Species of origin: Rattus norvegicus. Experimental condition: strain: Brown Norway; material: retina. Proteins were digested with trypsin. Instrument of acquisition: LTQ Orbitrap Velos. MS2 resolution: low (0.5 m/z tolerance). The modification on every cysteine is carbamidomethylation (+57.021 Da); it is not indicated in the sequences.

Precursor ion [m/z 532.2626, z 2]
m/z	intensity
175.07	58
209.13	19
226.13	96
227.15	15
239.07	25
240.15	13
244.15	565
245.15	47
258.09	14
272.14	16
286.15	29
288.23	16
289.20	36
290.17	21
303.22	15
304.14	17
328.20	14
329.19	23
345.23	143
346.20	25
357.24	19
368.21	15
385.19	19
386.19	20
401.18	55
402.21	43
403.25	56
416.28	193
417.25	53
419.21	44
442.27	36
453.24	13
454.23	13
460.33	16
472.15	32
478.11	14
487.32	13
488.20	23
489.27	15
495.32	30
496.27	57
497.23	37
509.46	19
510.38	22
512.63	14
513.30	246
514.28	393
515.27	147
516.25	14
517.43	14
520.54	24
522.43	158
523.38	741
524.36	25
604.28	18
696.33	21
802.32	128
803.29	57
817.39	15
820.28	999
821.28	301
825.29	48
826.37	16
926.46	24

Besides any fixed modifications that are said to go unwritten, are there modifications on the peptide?
None.

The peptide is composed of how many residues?
It has 9 residues.

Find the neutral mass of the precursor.
1062.511 Da, from (m/z − 1.00728) × 2.

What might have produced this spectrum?
* HTEHVTDPK | 99%

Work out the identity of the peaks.
820.28 → b7
523.38 → prec-H2O++
244.15 → y2
821.28 → b7 13C
802.32 → b7-H2O
226.13 → y2-H2O
803.29 → b7-H2O 13C
825.29 → y7
442.27 → y4-H2O
239.07 → b2
926.46 → y8
696.33 → y6
826.37 → y7 13C

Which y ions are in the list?
y2, y6, y7 and y8.